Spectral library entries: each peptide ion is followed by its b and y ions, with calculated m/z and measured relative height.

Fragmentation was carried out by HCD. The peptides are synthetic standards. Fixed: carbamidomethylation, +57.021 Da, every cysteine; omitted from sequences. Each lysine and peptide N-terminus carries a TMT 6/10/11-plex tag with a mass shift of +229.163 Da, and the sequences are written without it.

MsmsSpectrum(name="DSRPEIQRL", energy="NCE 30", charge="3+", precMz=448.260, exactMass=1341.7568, mz=[132.102, 288.203, 294.669, 345.197, 378.224, 407.716, 416.262, 432.229, 464.258, 499.791, 528.288, 529.346, 658.388, 755.441], intensity=[30, 20, 470, 899, 150, 180, 90, 30, 80, 999, 90, 70, 20, 110], assignment=["y(1)", "y(2)", "b(3)++", "b(1)", "y(6)++", "b(5)++", "y(3)", "b(2)", "b(6)++", "y(8)++", "b(7)++", "y(4)", "y(5)", "y(6)"])

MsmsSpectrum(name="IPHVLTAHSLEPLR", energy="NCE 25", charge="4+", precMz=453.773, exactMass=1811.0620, mz=[175.119, 289.187, 338.721, 343.254, 357.711, 366.892, 385.256, 395.263, 395.903, 426.240, 440.307, 445.787, 461.759, 476.612, 481.305, 490.612, 512.283, 514.298, 549.835, 568.825, 577.366, 593.351, 618.359, 627.382, 714.414, 851.473, 922.510, 961.603], intensity=[94, 999, 312, 281, 31, 406, 624, 125, 343, 156, 187, 31, 94, 343, 125, 62, 281, 437, 94, 656, 375, 94, 343, 250, 437, 94, 31, 31], assignment=["y(1)", "b(3)++", "b(4)++", "b(1)", "y(6)++", "b(8)+++", "y(3)", "b(5)++", "b(9)+++", "y(7)++", "b(2)", "b(6)++", "y(8)++", "b(11)+++", "b(7)++", "y(13)+++", "y(9)++", "y(4)", "b(8)++", "y(10)++", "b(3)", "b(9)++", "y(11)++", "y(5)", "y(6)", "y(7)", "y(8)", "b(7)"])

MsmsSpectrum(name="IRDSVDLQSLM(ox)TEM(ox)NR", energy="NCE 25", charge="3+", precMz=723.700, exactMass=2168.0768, mz=[307.695, 458.258, 514.801, 578.830, 622.346, 666.288, 678.888, 752.406, 813.323, 867.451, 926.407, 1013.439, 1254.582], intensity=[250, 999, 125, 375, 250, 125, 250, 187, 187, 62, 62, 187, 250], assignment=["b(3)++", "b(6)++", "b(7)++", "b(8)++", "b(9)++", "y(5)", "b(10)++", "b(11)++", "y(6)", "b(13)++", "y(7)", "y(8)", "y(10)"])

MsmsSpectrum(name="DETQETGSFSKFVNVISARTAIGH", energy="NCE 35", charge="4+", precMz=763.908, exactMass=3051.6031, mz=[156.077, 213.098, 326.182, 345.197, 406.722, 463.264, 474.240, 512.799, 569.820, 575.287, 654.368, 703.346, 725.405, 812.437, 832.389, 834.928, 871.517, 886.138, 908.462, 909.817, 915.033, 925.521, 947.511, 966.518, 988.568, 1015.018, 1024.590, 1032.084, 1060.594, 1064.552, 1077.490, 1111.118, 1138.633, 1175.640, 1237.701], intensity=[929, 403, 70, 88, 53, 105, 140, 35, 53, 245, 35, 350, 70, 508, 386, 280, 70, 53, 298, 386, 193, 421, 350, 999, 105, 421, 105, 88, 175, 158, 105, 123, 263, 88, 53], assignment=["y(1)", "y(2)", "y(3)", "b(1)", "y(8)++", "y(9)++", "b(2)", "y(10)++", "y(11)++", "b(3)", "y(6)", "b(4)", "y(7)", "y(8)", "b(5)", "b(11)++", "y(14)++", "b(20)+++", "b(12)++", "b(21)+++", "y(15)++", "y(9)", "b(22)+++", "b(23)+++", "y(16)++", "b(14)++", "y(10)", "y(17)++", "y(18)++", "b(15)++", "b(8)", "y(19)++", "y(11)", "y(20)++", "y(12)"])

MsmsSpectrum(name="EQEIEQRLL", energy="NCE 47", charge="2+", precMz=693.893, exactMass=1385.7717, mz=[132.102, 245.186, 359.213, 401.287, 487.271, 529.346, 571.804, 616.314, 658.388, 729.398, 771.472, 858.441, 900.515, 986.499, 1028.573], intensity=[30, 70, 480, 100, 400, 310, 30, 999, 80, 290, 80, 190, 30, 70, 40], assignment=["y(1)", "y(2)", "b(1)", "y(3)", "b(2)", "y(4)", "b(7)++", "b(3)", "y(5)", "b(4)", "y(6)", "b(5)", "y(7)", "b(6)", "y(8)"])

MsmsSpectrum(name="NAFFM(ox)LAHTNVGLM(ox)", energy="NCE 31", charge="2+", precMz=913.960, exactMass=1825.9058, mz=[166.053, 279.137, 336.159, 344.213, 415.250, 435.227, 549.270, 562.319, 589.305, 639.829, 650.318, 696.850, 709.387, 746.384, 774.895, 787.377, 831.437, 856.422, 969.507, 1040.544], intensity=[513, 216, 243, 243, 243, 243, 108, 324, 459, 621, 135, 999, 432, 621, 918, 243, 405, 378, 270, 513], assignment=["y(1)", "y(2)", "y(3)", "b(1)", "b(2)", "y(4)", "y(5)", "b(3)", "b(8)++", "b(9)++", "y(6)", "b(10)++", "b(4)", "b(11)++", "b(12)++", "y(7)", "b(13)++", "b(5)", "b(6)", "b(7)"])